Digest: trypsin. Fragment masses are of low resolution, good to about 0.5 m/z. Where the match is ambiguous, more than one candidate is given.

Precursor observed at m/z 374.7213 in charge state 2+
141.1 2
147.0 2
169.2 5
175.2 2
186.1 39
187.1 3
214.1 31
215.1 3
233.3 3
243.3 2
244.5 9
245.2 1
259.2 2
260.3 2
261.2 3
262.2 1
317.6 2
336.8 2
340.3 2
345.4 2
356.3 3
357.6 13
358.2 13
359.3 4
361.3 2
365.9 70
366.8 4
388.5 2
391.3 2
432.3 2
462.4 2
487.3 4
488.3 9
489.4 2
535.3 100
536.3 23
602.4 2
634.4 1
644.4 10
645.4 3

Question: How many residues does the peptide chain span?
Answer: The peptide has 7 residues.

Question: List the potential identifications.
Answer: NVFAGIK
How sure: confident

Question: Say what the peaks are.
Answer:
147.0  y1
186.1  a2
214.1  b2
243.3  y2-NH3
365.9  prec-H2O 2+
535.3  y5
536.3  y5 13C

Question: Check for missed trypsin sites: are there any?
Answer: There are none.

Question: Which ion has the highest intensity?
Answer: The peak at m/z 535.3 comes from y5, that is, the last 5 residues (FAGIK), charge 1+.

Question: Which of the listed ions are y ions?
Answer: y1 and y5.

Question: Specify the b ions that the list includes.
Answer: b2.